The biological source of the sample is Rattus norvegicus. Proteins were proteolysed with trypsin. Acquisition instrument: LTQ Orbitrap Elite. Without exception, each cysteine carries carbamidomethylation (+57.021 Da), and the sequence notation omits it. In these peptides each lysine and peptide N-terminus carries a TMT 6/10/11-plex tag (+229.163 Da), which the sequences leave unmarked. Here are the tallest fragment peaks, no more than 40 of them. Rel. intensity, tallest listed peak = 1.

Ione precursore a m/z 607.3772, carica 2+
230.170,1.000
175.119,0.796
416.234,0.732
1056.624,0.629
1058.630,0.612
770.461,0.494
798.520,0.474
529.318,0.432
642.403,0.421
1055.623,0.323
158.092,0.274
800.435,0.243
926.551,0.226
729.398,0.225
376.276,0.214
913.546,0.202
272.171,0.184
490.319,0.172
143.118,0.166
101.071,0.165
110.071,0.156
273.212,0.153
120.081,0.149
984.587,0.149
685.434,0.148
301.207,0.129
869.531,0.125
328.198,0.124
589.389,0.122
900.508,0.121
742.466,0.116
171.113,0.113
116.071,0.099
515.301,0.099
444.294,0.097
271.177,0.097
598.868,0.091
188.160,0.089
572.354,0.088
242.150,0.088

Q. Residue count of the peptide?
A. Residues: 9.

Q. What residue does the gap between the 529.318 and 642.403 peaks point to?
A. The gap equals 113.085 and corresponds to leucine or isoleucine (L/I), which has a residue mass of 113.084.

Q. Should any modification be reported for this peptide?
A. No modifications to list.

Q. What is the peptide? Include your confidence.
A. ADILQVGLR
Confidence: near certain
Other possibilities: -

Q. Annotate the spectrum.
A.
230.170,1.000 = cleaved tag
175.119,0.796 = y1
416.234,0.732 = b2
1056.624,0.629 = ?
1058.630,0.612 = ?
770.461,0.494 = b5
798.520,0.474 = y7
529.318,0.432 = b3
642.403,0.421 = b4
1055.623,0.323 = ?
158.092,0.274 = y1-NH3
800.435,0.243 = ?
926.551,0.226 = b7
729.398,0.225 = ?
376.276,0.214 = ?
913.546,0.202 = y8
272.171,0.184 = ?
490.319,0.172 = ?
143.118,0.166 = internal GL-CO
101.071,0.165 = immonium Q
110.071,0.156 = ?
273.212,0.153 = a1
120.081,0.149 = ?
984.587,0.149 = ?
685.434,0.148 = y6
301.207,0.129 = b1
869.531,0.125 = b6
328.198,0.124 = y3-NH3
589.389,0.122 = ?
900.508,0.121 = ?
742.466,0.116 = a5
171.113,0.113 = internal GL
116.071,0.099 = ?
515.301,0.099 = ?
444.294,0.097 = y4
271.177,0.097 = y2-NH3
598.868,0.091 = precursor-NH3^2
188.160,0.089 = ?
572.354,0.088 = y5
242.150,0.088 = internal LQ

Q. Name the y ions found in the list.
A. y1, y4, y5, y6, y7 and y8.

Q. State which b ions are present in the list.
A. b1, b2, b3, b4, b5, b6 and b7.